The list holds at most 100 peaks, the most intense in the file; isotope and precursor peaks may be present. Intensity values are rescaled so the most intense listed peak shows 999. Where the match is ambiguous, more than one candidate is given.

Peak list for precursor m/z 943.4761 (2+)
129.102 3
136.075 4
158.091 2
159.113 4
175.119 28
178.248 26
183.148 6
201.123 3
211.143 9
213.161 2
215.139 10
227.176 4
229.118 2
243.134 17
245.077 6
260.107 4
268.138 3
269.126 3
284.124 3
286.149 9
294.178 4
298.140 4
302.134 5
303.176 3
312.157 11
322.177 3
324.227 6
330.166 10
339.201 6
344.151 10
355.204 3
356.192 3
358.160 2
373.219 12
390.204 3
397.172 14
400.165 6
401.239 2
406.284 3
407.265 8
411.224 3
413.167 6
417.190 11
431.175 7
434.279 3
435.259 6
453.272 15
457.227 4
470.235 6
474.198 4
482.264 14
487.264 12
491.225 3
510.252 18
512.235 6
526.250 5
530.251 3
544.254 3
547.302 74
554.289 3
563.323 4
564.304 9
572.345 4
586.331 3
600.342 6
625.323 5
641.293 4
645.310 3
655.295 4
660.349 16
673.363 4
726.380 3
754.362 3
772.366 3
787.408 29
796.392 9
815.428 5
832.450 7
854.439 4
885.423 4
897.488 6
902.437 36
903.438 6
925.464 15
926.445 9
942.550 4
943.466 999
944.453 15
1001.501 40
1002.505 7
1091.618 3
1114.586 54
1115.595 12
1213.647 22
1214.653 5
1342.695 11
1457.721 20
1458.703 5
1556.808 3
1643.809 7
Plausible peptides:
- LESVDEVLVDNSVNPTR (99%)
Formula: C79H132N22O31
Error: -2.8 ppm
Explained intensity: 23%
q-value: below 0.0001
Stretches of unproven order: L1-E2, P15-T16
Matched peaks: y1-NH3 158.091, y1 175.119, internal EV-CO 201.123, internal VL 213.161, a2 215.139, internal EV 229.118, b2 243.134, internal DE 245.077, internal SVD-H2O 284.124, internal SVD 302.134, b3-H2O 312.157, b3 330.166, y3-H2O 355.204, y3-NH3 356.192, y3 373.219, b4-H2O 411.224, internal ESVD 431.175, internal DEVL 457.227, y4-NH3 470.235, y4 487.264, b5-H2O 526.250, b5 544.254, y5 586.331, b6-H2O 655.295, y6 673.363, b7-H2O 754.362, b7 772.366, y7 787.408, y8 902.437, y8 M+1 903.438, y9 1001.501, y9 M+1 1002.505, y10 1114.586, y10 M+1 1115.595, y11 1213.647, y11 M+1 1214.653, y12 1342.695, y13 1457.721, y14 1556.808, y15 1643.809

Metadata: The sample is from Moorella thermoacetica ATCC 39073. The sample: strain: ATCC 39073. Cleaved with trypsin. Instrument: Orbitrap Fusion Lumos, HCD.